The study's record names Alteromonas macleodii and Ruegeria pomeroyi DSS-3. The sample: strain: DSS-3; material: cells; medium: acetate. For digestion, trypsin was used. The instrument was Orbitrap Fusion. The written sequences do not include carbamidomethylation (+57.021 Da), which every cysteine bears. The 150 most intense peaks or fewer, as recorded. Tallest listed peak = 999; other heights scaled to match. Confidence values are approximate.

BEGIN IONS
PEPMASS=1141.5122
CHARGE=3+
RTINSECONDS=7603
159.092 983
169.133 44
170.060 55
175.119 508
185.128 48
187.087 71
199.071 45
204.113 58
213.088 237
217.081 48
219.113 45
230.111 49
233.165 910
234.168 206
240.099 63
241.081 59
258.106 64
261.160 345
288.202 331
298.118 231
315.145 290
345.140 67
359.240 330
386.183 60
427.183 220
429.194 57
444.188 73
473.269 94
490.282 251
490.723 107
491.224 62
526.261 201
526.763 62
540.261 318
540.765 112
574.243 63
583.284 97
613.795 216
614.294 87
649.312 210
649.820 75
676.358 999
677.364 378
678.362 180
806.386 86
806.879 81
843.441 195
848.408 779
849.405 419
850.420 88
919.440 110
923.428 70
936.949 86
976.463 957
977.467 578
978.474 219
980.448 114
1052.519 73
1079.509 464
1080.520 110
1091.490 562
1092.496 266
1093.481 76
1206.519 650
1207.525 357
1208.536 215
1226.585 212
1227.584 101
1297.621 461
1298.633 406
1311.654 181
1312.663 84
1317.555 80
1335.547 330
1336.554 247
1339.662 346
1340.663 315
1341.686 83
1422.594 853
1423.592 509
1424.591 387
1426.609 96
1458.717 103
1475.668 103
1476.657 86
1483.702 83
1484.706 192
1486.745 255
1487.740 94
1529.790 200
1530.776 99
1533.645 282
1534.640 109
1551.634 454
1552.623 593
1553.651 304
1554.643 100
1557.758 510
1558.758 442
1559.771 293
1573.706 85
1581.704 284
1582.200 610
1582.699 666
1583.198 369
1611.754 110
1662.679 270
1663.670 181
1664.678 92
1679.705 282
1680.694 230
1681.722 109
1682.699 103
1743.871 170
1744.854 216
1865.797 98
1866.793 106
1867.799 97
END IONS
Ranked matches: {"FLPDVDRPNEGVFAWQESEDDGAGDWMALR": "99%"}
Mods: none; Elemental formula: C151H216N40O50S; Precursor mass error: -4.7 ppm; Matched intensity: 73%; Bond coverage: 21 of 29; Source protein: Histidine--tRNA ligase (hisS, Q5LVN3); Taxon: Ruegeria pomeroyi
Marked peaks:
175.119 y1
288.202 y2
359.240 y3
490.282 y4
676.358 y5
848.408 y7
919.440 y8
976.463 y9
1091.490 y10
1206.519 y11
1335.547 y12
1422.594 y13
1551.634 y14
1679.705 y15
1865.797 y16
1475.668 y26^2
1581.704 y28^2
1092.496 y29^3
261.160 b2
843.441 b7
1339.662 b12
1486.745 b13
1557.758 b14
1743.871 b15
1317.555 y12-18
1533.645 y14-18
1662.679 y15-17
583.284 b10-18^2
233.165 a2
185.128 int(AL)
199.071 int(ES-18)
213.088 int(PD)
217.081 int(ES)
219.113 int(FA)
230.111 int(QE-28)
240.099 int(QE-18)
258.106 int(QE)
315.145 int(WQ)
345.140 int(QES)
386.183 int(AWQ)
427.183 int(PDVD)
444.188 int(WQE)
159.092 immonium W
234.168 a2 M+1
677.364 y5 M+1
678.362 y5 M+2
849.405 y7 M+1
977.467 y9 M+1
978.474 y9 M+2
1207.525 y11 M+1
1208.536 y11 M+2
1336.554 y12 M+1
1340.663 b12 M+1
1423.592 y13 M+1
1424.591 y13 M+2
1487.740 b13 M+1
1534.640 y14-18 M+1
1558.758 b14 M+1
1559.771 b14 M+2
1582.200 y28^2 M+1
1582.699 y28^2 M+2
1583.198 y28^2 M+3
1663.670 y15-17 M+1
1664.678 y15-17 M+2
1866.793 y16 M+1
1867.799 y16 M+2